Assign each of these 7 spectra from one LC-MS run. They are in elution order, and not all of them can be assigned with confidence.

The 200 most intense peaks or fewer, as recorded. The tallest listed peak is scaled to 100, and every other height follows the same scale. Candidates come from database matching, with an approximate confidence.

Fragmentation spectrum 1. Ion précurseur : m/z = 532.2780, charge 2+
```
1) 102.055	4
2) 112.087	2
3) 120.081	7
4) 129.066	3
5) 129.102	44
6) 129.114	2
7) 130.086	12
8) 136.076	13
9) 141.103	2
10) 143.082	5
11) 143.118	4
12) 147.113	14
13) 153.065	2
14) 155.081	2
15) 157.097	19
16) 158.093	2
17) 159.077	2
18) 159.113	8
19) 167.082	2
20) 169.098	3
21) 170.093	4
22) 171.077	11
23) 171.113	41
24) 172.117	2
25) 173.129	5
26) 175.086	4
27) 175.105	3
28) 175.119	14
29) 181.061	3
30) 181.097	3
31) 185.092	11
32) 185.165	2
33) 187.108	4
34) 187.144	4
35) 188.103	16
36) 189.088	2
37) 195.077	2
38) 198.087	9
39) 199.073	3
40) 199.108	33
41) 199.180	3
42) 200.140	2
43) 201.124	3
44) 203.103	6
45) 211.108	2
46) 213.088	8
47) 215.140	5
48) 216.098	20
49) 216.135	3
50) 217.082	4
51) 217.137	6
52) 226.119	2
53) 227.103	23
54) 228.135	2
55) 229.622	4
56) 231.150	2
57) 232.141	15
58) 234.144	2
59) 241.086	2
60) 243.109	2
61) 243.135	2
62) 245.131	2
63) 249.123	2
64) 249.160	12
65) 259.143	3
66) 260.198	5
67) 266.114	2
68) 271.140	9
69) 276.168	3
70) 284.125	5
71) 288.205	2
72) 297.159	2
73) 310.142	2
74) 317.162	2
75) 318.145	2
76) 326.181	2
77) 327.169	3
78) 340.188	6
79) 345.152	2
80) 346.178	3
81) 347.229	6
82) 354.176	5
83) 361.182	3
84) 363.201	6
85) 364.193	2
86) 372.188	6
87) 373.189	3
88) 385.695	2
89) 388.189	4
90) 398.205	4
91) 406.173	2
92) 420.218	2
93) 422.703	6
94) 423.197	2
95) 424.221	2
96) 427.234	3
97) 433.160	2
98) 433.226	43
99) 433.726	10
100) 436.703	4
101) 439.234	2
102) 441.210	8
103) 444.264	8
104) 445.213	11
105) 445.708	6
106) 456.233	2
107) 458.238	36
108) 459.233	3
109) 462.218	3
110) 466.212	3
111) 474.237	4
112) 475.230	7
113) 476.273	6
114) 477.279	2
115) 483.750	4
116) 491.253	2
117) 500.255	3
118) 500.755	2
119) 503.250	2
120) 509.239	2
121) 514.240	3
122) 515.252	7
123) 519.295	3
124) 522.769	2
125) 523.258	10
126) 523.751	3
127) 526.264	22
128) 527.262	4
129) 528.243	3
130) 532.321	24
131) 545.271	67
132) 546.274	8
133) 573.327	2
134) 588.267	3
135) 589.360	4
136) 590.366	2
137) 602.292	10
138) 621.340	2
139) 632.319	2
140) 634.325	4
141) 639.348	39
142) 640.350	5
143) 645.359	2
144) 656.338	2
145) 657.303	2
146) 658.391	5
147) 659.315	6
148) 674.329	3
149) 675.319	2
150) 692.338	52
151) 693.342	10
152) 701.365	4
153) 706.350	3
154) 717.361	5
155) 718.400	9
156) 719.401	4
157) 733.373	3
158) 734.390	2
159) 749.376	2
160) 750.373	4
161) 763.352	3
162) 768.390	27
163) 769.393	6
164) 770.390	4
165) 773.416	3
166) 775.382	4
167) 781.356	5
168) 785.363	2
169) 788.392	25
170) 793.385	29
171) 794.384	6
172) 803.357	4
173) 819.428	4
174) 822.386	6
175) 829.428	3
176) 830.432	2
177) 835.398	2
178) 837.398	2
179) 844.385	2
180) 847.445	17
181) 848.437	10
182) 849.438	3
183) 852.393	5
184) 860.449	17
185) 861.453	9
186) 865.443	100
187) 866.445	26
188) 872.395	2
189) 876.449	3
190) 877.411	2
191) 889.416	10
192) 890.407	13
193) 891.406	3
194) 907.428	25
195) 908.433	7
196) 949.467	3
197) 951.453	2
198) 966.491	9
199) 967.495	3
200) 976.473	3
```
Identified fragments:
y1	147.113
y2	260.198
y3	347.229
y4	476.273
y5	589.360
y6	718.400
y7	847.445
y7 2+	424.221
b2	216.098
y1-H2O	129.102
y1-NH3	130.086
y6-NH3	701.365
y7-H2O	829.428
b2-H2O	198.087
b2-NH3	199.073
a2	188.103
precursor-H2O 2+	522.769
precursor-NH3 2+	523.258
imm E	102.055
y4 isotope	477.279
y5 isotope	590.366
y6 isotope	719.401
y7-H2O isotope	830.432
Rank 1: NTEEIESLK with an M+1 precursor - 85%
Share of listed intensity explained: 13%

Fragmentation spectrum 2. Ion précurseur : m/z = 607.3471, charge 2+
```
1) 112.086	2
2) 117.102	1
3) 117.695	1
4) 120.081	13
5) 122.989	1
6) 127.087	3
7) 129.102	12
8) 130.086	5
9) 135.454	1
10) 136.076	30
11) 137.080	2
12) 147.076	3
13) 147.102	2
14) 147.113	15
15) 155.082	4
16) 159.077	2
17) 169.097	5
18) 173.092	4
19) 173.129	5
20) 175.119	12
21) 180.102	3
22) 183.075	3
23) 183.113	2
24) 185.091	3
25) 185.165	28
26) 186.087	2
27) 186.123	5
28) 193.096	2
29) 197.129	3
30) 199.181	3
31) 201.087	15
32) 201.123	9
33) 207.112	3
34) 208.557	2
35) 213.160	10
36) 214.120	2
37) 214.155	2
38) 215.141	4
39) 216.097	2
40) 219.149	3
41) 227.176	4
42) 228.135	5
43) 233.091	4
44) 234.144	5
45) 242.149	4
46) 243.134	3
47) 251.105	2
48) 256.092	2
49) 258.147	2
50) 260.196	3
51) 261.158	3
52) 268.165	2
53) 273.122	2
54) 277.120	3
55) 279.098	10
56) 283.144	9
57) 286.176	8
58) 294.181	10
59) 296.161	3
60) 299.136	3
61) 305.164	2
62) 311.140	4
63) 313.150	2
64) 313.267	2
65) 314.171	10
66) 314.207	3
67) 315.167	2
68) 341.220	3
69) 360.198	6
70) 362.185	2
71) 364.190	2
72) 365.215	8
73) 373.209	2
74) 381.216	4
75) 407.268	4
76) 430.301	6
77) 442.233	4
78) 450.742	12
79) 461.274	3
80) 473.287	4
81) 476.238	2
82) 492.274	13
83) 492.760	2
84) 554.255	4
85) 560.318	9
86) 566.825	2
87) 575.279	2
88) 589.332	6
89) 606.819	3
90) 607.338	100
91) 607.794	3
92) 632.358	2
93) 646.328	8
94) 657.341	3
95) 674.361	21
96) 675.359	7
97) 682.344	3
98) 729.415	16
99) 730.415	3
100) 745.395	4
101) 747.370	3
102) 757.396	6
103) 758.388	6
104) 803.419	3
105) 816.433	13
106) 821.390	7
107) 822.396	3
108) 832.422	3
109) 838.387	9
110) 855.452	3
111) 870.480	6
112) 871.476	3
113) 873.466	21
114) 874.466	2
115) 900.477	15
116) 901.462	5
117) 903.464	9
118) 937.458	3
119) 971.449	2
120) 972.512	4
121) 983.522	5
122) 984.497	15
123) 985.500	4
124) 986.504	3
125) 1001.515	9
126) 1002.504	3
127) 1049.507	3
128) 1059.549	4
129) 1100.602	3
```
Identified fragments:
y1	147.113
y2	260.196
y4	430.301
y6	632.358
y7	729.415
y7 2+	365.215
y8	816.433
y9	873.466
y10	1001.515
y11	1100.602
b2	213.160
b3	341.220
y1-H2O	129.102
y1-NH3	130.086
y9-H2O	855.452
y10-H2O	983.522
y10-NH3	984.497
y10-NH3 2+	492.760
b4-NH3	381.216
b10-NH3	937.458
a2	185.165
precursor 2+	607.338
y7 isotope	730.415
y9 isotope	874.466
y10-NH3 isotope	985.500
y10-NH3 2nd isotope	986.504
Rank 1: IVQGSPSDGLLK - 99%
Share of listed intensity explained: 38%; Termini: one end was not made by the enzyme

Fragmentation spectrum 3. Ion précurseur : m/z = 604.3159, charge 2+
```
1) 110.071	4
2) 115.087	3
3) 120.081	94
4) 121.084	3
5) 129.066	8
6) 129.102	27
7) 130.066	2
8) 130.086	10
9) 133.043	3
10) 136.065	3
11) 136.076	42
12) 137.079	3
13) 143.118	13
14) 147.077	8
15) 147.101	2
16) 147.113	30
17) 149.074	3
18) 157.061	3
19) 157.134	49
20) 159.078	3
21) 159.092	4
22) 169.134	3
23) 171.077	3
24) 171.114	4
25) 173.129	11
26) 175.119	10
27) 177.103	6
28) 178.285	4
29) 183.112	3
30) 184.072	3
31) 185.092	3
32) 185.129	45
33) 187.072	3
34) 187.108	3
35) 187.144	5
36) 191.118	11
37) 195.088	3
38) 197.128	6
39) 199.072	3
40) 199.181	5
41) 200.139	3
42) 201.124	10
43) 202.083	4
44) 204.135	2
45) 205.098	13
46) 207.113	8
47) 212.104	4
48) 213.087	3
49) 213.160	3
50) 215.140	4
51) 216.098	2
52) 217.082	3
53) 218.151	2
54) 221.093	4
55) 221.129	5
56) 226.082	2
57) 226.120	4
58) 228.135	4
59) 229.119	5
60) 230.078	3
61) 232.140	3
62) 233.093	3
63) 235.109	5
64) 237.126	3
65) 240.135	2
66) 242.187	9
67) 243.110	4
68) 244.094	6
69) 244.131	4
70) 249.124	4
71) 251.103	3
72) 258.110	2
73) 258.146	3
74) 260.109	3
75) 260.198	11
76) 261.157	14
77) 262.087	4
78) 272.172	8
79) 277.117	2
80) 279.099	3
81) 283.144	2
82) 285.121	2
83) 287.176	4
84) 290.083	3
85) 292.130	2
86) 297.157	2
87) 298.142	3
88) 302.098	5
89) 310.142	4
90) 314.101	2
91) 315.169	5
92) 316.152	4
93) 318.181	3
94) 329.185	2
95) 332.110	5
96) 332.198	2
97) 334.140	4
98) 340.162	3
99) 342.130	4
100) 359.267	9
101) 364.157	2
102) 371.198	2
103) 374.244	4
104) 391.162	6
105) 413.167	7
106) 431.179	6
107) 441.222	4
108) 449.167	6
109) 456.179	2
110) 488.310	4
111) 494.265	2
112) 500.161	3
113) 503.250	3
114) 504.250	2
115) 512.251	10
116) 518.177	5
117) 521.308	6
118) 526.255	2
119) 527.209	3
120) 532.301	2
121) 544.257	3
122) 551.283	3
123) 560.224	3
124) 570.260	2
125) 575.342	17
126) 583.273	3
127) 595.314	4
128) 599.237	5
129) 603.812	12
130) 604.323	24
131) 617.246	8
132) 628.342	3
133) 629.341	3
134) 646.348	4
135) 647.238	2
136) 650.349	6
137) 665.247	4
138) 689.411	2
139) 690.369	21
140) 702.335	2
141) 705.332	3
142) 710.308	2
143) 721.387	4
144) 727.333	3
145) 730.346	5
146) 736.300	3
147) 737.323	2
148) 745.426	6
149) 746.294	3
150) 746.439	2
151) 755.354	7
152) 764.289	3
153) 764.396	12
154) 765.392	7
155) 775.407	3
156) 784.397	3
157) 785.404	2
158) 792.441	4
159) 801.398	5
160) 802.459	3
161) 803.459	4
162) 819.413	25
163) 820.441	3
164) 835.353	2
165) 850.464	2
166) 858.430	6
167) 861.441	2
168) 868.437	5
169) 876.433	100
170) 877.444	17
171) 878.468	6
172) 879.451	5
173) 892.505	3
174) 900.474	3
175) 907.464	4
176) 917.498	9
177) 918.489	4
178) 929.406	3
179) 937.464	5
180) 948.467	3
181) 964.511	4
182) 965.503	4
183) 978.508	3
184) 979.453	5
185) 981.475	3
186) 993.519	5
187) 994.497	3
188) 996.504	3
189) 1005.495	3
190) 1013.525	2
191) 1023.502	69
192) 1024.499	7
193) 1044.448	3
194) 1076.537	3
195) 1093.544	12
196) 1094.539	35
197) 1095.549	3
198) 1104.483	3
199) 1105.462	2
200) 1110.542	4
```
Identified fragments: no assignments
Rank 1: unassigned

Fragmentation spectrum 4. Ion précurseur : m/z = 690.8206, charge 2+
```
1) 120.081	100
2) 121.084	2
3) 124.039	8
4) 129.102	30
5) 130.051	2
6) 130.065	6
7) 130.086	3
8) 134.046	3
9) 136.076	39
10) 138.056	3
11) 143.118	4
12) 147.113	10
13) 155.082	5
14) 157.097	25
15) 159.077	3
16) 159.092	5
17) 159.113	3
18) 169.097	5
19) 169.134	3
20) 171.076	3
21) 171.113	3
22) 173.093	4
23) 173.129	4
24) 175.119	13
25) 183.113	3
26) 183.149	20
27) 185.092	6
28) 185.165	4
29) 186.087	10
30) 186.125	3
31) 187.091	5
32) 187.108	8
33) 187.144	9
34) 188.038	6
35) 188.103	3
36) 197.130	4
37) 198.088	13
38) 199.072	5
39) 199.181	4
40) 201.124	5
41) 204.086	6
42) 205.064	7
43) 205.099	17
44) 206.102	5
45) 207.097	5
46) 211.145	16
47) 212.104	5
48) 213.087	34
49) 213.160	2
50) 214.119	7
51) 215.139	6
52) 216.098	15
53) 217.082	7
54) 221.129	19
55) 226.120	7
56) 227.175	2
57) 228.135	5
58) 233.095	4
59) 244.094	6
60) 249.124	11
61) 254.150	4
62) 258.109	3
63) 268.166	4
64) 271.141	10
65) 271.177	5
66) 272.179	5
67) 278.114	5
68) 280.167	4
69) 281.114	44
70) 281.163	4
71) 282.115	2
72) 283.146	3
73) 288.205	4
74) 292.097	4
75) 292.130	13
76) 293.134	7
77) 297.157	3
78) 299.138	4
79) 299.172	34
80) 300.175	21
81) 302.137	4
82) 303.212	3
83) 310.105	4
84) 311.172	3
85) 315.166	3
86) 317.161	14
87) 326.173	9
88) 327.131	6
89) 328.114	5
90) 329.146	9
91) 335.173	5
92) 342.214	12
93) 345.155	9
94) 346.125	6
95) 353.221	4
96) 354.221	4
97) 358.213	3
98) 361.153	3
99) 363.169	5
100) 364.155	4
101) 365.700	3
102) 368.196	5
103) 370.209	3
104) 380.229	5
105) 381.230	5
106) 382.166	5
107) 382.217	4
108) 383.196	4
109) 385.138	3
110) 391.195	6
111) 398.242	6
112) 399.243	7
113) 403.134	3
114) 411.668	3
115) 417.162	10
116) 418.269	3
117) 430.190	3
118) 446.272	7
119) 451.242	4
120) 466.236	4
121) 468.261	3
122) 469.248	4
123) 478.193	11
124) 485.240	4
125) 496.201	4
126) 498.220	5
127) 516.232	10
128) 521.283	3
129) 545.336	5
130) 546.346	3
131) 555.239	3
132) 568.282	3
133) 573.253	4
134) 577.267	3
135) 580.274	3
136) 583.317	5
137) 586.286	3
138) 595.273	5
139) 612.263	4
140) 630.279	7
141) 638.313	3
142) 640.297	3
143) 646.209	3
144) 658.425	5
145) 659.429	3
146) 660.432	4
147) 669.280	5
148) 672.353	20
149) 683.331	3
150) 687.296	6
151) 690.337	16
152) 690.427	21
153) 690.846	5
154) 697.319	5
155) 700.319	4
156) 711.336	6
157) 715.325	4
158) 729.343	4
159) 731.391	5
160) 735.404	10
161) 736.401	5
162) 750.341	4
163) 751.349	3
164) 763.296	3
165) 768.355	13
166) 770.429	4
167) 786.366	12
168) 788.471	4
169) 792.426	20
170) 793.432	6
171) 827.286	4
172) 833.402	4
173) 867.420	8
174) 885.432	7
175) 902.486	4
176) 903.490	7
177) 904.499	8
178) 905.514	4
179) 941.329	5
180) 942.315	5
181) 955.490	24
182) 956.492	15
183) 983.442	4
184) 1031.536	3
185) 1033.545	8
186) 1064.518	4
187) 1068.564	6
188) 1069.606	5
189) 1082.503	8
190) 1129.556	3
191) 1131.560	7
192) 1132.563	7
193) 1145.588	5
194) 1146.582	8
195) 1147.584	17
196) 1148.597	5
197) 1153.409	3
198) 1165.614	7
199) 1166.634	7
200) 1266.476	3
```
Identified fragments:
y1	134.046
y2	281.114
y3	382.166
y5	496.201
y6	595.273
b2	157.097
b3	214.119
b4	271.141
b5	370.209
b6	485.240
b7	586.286
b8	715.325
b9	786.366
b10	885.432
y3-H2O	364.155
y5-H2O	478.193
y6-H2O	577.267
b8-H2O	697.319
b9-H2O	768.355
b10-H2O	867.420
b13-H2O	1082.503
a2	129.102
a3	186.125
a5	342.214
internal GGT-H2O	198.088
internal GGT	216.098
internal AVG	228.135
internal TEA	302.137
internal VGGT	315.166
internal DTE-H2O	328.114
internal GGVD	329.146
internal DTE	346.125
internal GGTF	363.169
internal DTEA	417.162
imm F	120.081
imm F isotope	121.084
y2 isotope	282.115
Rank 1: GVGGVDTEAVGGTFD - 99%
Share of listed intensity explained: 28%; Termini: one end was not made by the enzyme

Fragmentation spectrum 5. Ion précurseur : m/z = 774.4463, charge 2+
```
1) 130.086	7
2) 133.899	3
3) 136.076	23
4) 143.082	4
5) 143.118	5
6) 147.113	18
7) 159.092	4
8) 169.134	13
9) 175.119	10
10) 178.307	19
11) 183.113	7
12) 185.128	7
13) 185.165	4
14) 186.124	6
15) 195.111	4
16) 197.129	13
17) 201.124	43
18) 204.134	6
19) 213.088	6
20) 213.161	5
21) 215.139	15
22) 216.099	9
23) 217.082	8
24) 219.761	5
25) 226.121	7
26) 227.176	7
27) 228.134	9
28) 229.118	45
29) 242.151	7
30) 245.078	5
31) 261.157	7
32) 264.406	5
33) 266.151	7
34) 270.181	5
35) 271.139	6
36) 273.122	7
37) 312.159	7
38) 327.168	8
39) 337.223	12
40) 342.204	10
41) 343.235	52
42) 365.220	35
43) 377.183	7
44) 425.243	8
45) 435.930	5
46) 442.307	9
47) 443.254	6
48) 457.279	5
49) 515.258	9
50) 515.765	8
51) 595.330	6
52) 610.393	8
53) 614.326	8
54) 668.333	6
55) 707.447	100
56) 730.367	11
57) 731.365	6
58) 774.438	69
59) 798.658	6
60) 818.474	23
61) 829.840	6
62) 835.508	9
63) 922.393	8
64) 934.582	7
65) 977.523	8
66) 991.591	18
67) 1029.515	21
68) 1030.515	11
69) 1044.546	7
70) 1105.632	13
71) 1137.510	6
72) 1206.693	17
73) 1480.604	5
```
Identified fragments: no assignments
Rank 1: unknown

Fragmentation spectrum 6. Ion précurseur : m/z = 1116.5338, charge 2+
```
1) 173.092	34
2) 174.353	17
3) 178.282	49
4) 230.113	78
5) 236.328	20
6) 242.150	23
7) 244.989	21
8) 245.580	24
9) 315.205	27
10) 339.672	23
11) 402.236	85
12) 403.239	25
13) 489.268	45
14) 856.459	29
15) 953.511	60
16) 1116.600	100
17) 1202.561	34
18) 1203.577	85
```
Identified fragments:
y4	402.236
y5	489.268
y11	1202.561
b2	173.092
b3	230.113
internal AGL	242.150
y4 isotope	403.239
Rank 1: TAGLLGTNN(deam)GEPSDDWLSPTGK with an M+1 precursor - 45%; else TAGLLGTN(deam)NGEPSDDWLSPTGK with an M+1 precursor - 10%

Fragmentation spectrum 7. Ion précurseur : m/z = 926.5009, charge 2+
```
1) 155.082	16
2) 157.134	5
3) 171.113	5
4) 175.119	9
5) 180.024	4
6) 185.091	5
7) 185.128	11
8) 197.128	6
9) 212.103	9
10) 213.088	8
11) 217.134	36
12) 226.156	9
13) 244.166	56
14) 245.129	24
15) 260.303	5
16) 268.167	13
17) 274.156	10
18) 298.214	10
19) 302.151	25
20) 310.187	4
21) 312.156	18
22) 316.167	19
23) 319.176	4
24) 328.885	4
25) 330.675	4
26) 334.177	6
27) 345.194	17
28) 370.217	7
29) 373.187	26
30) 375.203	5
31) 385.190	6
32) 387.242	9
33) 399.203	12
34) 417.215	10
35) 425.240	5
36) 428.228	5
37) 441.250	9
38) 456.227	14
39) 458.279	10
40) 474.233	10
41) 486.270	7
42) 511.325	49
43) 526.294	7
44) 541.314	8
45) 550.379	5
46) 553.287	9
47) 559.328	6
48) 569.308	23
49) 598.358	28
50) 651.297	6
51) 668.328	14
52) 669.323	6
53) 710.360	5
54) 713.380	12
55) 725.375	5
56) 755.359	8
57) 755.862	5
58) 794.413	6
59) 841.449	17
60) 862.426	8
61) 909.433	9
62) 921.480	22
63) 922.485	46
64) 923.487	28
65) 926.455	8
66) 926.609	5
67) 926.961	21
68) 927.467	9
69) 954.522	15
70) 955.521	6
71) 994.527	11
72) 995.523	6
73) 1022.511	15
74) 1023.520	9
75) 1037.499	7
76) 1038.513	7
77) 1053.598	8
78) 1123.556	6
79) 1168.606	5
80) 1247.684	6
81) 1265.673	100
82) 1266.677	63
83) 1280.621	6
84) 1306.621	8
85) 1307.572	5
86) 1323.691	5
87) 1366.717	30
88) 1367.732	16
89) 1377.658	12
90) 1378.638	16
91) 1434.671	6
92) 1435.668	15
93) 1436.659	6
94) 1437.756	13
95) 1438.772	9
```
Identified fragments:
y2	244.166
y5	511.325
y6	598.358
y7	713.380
y8	841.449
y9	954.522
y10	1053.598
y11	1168.606
y12	1265.673
y13	1366.717
y14	1437.756
b2	171.113
b3	268.167
b5	486.270
y2-H2O	226.156
y12-H2O	1247.684
b6-H2O	569.308
a5	458.279
internal GPF	302.151
internal PDV	312.156
internal PFA	316.167
internal GPFA	373.187
internal PFAT	417.215
internal PDVI	425.240
internal PDVIQN(deam)	668.328
y9 isotope	955.521
y12 isotope	1266.677
y13 isotope	1367.732
y14 isotope	1438.772
Rank 1: IGPFATPDVIQN(deam)SPGLPK - 95%
Share of listed intensity explained: 49%

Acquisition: The peptides result from digestion with trypsin. The instrument used was Orbitrap Fusion Lumos.